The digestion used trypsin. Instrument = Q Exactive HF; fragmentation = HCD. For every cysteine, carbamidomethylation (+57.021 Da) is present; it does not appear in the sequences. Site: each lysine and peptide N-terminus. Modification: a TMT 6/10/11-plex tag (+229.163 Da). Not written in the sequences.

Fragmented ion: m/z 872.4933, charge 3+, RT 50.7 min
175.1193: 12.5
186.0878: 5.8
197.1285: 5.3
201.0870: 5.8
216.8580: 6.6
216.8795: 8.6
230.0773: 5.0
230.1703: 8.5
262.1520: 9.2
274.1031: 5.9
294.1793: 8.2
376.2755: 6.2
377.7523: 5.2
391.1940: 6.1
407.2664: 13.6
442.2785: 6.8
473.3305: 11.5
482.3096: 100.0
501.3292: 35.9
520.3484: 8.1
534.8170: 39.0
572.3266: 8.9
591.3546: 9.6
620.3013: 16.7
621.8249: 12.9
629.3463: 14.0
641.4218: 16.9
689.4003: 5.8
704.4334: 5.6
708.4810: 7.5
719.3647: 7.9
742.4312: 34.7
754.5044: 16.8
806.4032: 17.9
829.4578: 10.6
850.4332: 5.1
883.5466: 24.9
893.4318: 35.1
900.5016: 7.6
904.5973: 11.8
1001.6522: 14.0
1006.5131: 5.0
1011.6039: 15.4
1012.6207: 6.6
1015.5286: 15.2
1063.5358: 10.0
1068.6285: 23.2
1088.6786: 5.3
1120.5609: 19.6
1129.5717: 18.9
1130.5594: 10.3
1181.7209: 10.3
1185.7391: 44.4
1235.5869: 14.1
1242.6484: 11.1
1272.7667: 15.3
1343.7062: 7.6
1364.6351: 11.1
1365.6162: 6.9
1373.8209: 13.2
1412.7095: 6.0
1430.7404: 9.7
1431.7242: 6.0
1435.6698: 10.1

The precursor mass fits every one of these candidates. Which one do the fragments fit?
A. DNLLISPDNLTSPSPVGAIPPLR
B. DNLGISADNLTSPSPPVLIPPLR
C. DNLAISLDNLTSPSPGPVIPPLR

Candidate B. Counting the matched b and y ions gives 3 for A, 20 for B and 3 for C.

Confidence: 0.99
Ions assigned:
ion	m/z
y1	175.1193
internal PV	197.1285
internal DN	230.0773
intact tag	230.1703
internal SAD	274.1031
internal PPV	294.1793
internal PPVL	407.2664
y4	482.3096
y9 2+	501.3292
internal PPVLI	520.3484
b3	572.3266
internal PSPPVL	591.3546
b4	629.3463
y6	708.4810
b5	742.4312
b6	829.4578
b7	900.5016
y8	904.5973
y9	1001.6522
b8	1015.5286
y10	1088.6786
b9	1129.5717
y11	1185.7391
b10	1242.6484
y12	1272.7667
b11	1343.7062
y13	1373.8209
b12-H2O	1412.7095
b12	1430.7404
Further peaks fit a co-eluting peptide: ILANLEQGLAEDGGLSSVTQESR, charge 3, m/z 872.80; its peaks: y2 262.1520, y3 391.1940, y5 620.3013, b4 641.4218, y6 719.3647, b5 754.5044, y7 806.4032, b6 883.5466, y8 893.4318, y9 1006.5131, b7 1011.6039, y10 1063.5358, b8 1068.6285, y11 1120.5609, y12 1235.5869, y13 1364.6351, y14 1435.6698